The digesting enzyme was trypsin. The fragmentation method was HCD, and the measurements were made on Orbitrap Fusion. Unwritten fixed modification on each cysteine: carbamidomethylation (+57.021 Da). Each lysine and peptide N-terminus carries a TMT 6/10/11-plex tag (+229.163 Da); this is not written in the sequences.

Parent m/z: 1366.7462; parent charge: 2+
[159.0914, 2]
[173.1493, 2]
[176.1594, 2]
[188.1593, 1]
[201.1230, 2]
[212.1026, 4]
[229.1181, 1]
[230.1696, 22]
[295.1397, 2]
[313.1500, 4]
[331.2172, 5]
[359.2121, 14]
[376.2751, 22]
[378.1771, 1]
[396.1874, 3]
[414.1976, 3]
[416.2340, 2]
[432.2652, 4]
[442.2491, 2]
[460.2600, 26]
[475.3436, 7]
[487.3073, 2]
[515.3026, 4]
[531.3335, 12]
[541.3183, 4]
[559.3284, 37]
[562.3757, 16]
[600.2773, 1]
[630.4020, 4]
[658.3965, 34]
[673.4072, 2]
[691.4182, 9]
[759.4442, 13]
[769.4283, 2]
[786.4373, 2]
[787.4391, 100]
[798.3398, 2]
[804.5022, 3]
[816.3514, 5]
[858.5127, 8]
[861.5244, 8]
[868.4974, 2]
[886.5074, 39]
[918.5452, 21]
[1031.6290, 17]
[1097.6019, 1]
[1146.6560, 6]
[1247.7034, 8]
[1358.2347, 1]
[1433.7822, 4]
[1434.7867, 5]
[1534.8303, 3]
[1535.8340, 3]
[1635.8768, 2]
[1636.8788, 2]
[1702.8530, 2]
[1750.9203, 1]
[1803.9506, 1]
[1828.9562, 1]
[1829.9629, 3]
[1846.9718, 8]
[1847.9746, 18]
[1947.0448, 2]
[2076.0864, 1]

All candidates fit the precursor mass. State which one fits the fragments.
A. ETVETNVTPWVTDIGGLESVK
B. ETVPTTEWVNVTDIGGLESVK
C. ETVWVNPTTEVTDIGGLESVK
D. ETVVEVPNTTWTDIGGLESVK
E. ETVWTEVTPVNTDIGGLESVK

D
In terms of matched b and y ions, the counts are 13 for A, 13 for B, 13 for C, 21 for D and 13 for E.

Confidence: almost certain, 99%
Fragment assignments:
  787.44 b5
  886.51 b6
  559.33 b3
  658.40 b4
  460.26 b2
  230.17 tag ion
  376.28 y1
  918.55 y7
  1031.63 y8
  562.38 y3
  359.21 b1
  759.44 a5
  531.33 a3
  691.42 y4
  1846.97 y15
  861.52 y6
  1247.70 y10
  858.51 a6
  475.34 y2
  1146.66 y9
  1434.79 y11 iso1
  331.22 a1
  432.27 a2
  313.15 int. PNT
  1433.78 y11
  630.40 a4
  212.10 int. PN
  541.32 b3-H2O
  804.50 y5
  1535.83 y12 iso1
  1534.83 y12
  414.20 int. PNTT
  159.09 immonium W
  1636.88 y13 iso1
  442.25 b2-H2O
  295.14 int. PNT-H2O
  673.41 y4-H2O
  201.12 int. TV
  1635.88 y13
  769.43 b5-H2O
  868.50 b6-H2O
  229.12 int. VE
  1358.23 parent-NH3++
  1097.60 b8
  600.28 int. PNTTW
  1828.96 y15-H2O